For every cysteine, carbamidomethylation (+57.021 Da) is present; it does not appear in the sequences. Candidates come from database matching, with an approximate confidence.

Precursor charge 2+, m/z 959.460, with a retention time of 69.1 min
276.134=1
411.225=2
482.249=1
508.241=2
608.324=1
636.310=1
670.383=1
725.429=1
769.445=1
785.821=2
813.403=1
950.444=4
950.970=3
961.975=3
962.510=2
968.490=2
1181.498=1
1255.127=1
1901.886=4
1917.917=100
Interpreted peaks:
  411.225 y3+ +YTK
  636.310 b5+
  508.241 y4-NH3+
  950.444 precursor-H2O++
  1917.917 precursor+
Match: KSFSWNWENTLNYTK
Estimated confidence: possible, 60%
Precursor neutral mass: 1916.905 Da

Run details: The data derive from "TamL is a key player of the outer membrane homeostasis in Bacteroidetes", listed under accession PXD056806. This one is from Flavobacterium johnsoniae. Experimental condition: medium: CYE medium. The protease here was trypsin. Analysis was carried out on timsTOF Pro.